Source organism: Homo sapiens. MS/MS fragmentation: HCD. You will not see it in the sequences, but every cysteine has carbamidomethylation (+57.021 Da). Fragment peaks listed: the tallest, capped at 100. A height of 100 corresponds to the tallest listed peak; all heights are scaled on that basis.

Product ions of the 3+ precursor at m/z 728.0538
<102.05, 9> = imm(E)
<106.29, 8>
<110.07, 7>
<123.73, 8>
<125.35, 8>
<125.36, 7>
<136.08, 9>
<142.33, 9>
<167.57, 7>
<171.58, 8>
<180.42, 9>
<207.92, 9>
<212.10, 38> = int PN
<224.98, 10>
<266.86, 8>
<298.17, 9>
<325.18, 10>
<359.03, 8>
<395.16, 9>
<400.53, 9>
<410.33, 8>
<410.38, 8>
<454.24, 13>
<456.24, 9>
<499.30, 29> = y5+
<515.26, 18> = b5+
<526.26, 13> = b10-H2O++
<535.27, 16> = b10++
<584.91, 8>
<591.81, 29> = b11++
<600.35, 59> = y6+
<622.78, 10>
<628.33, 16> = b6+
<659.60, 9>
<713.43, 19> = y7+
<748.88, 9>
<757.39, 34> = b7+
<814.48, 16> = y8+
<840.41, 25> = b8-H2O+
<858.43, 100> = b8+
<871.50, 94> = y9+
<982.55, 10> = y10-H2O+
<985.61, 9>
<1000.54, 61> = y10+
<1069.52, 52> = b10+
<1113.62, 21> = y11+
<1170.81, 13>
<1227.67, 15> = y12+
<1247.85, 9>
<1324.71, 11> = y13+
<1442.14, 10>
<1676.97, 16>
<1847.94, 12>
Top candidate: GSRVDIETPNLEGTLTGPRLG
Reliability: confident, 99%
Formula: C92H156N28O33; Calculated monoisotopic mass: 2181.1390 Da; Bond coverage: 12 of 20; Neutral mass: 2181.140 Da; Order not shown by the fragments: G1-D5, G17-G21